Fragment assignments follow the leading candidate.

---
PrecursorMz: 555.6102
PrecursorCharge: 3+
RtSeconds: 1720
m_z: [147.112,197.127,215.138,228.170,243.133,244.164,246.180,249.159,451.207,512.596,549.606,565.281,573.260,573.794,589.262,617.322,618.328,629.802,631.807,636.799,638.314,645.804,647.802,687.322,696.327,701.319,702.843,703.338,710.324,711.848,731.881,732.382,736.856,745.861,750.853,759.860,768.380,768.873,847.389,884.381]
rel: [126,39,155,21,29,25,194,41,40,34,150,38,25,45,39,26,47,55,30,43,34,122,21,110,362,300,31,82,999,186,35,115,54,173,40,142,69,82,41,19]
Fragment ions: y_1 +K at 147.112; y_2 +V at 246.180; y_10(2+) at 573.794; y_11(2+) +E at 638.314; y_12(2+) +F at 711.848; y_13(3+) +L at 512.596; b_2 +EL at 243.133; b_7 at 847.389; b_11(2+) at 645.804; b_12(2+) +E at 710.324; b_13(2+) +V at 759.860; y_2-H2O at 228.170; y_10-NH3(2+) at 565.281; y_11-NH3(2+) at 629.802; y_12-H2O(2+) at 702.843; y_12-NH3(2+) at 703.338; b_11-H2O(2+) at 636.799; b_12-H2O(2+) at 701.319; b_13-H2O(2+) at 750.853; a_2 at 215.138; p-H2O(3+) at 549.606
Candidate sequences:
  ELFEGRDRETGEVK (high, 99%)
Modified residues: none; Precursor mass error: -4.7 ppm; Share of listed intensity explained: 68%; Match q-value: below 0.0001

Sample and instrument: Digestion protease: trypsin. MS/MS on Orbitrap Fusion Lumos, fragmentation by HCD.